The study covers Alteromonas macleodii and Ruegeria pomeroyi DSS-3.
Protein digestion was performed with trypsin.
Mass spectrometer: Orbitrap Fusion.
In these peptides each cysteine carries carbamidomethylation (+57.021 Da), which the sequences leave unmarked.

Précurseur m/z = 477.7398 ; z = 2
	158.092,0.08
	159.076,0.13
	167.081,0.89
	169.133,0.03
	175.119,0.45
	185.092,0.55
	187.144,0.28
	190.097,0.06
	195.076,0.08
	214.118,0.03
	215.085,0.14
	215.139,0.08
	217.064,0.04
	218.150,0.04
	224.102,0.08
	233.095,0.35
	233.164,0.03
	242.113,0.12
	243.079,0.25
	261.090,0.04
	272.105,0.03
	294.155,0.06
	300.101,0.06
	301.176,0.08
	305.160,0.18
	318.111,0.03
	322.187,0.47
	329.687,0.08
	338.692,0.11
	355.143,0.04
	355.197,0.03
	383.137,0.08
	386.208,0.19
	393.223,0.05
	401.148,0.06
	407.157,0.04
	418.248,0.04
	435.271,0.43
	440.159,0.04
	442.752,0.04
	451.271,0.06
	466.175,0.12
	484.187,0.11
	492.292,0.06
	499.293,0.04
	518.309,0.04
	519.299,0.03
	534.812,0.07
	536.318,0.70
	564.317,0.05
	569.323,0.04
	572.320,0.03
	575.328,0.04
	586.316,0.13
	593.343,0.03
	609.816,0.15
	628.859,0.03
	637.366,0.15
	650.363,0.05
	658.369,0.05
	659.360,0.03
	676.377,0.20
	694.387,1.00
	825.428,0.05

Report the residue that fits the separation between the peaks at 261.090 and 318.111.
The spacing of 57.021 matches glycine (G), whose residue mass is 57.021.

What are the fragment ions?
158.092 y1-NH3; 159.076 internal GT; 175.119 y1; 187.144 internal TL-CO; 215.139 internal TL; 233.095 a2; 243.079 b2-H2O; 261.090 b2; 300.101 b3-H2O; 305.160 y2-NH3; 318.111 b3; 322.187 y2; 338.692 y6-H2O++; 401.148 b4-H2O; 418.248 y3-NH3; 435.271 y3; 518.309 y4-H2O; 536.318 y4; 637.366 y5; 676.377 y6-H2O; 694.387 y6; 825.428 y7

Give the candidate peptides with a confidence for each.
EMGTTLFR [0.99]
Likely co-fragmented peptide: GVHVVTVNEYLAK/3 at m/z 476.93, with 218.150 y2; 294.155 b3; 393.223 b4; 492.292 b5; 593.343 b6